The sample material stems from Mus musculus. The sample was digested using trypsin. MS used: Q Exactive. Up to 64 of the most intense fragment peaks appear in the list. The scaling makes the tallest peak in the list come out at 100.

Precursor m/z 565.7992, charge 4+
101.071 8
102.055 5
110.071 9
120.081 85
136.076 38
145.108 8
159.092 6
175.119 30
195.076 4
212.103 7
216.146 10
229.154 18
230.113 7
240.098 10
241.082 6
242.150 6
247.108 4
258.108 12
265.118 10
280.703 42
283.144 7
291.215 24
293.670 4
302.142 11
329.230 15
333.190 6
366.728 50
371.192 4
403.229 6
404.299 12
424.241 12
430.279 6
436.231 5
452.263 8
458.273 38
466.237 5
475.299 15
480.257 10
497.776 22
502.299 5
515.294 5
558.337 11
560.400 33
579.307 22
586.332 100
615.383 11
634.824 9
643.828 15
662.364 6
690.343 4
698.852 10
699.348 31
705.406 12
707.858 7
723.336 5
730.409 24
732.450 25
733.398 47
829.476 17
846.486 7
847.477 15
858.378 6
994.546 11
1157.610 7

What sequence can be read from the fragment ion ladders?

Charge 4+ and m/z 565.7992 put the neutral mass of the precursor at 2259.168 Da.

y ions: C-terminus first, starting mass water plus a proton (19.018):
y1 175.119: +156.101 = R
y3 560.400: +385.281 = maybe K(+144.10) + L/I; order not shown
y5 732.450: +172.050 = maybe D + G; order not shown
y6 847.477: +115.027 = D
y7 994.546: +147.069 = F
y8 1157.610: +163.064 = Y
Intact peptide (MH+) less the final y ion: 1102.56 = an unread stretch

The b series is read from the N-terminus and starts from a proton (1.007):
b1 216.146: +215.139 = A with the terminal +144.10
b2 329.230: +113.084 = L/I
b3 458.273: +129.043 = E
b4 586.332: +128.059 = Q
b5 733.398: +147.066 = F
b6 846.486: +113.088 = L/I

Across the two ladders, b 846.486 to the complement of y 1157.610: 257.09 = maybe C(+57.02) + P, or E + Q; order not shown

Reading, N- to C-terminus: [iTRAQ4plex]-ALEQFL(257.09 Da)YFD(172.050 Da)(385.281 Da)R (unresolved stretches are given as masses). Leu and Ile weigh the same, so both are written L.

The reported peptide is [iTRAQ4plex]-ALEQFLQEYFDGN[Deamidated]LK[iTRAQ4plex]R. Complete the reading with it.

QE accounts for the 257.09 gap (calc. 257.101).
GN[Deamidated] accounts for the 172.050 gap (calc. 172.048).
LK[iTRAQ4plex] accounts for the 385.281 gap (calc. 385.281).
The peptide's calculated mass is 2259.178 Da.

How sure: 0.99
Assignments:
- y1, 175.119
- y3, 560.400
- y3^2, 280.703
- y5, 732.450
- y5^2, 366.728
- y6, 847.477
- y6^2, 424.241
- y7, 994.546
- y7^2, 497.776
- y8, 1157.610
- y8^2, 579.307
- y9^2, 643.828
- y10^2, 707.858
- b1, 216.146
- b2, 329.230
- b3, 458.273
- b4, 586.332
- b5, 733.398
- b6, 846.486
- y9-18^2, 634.824
- y10-18^2, 698.852
- y10-17^2, 699.348
- a3, 430.279
- a4, 558.337
- a5, 705.406
- int. EQ-28, 230.113
- int. EQ-18, 240.098
- int. LQ, 242.150
- int. EQ, 258.108
- int. LEQ, 371.192
- imm. Q, 101.071
- imm. E, 102.055
- imm. F, 120.081
- imm. Y, 136.076
- whole tag, 145.108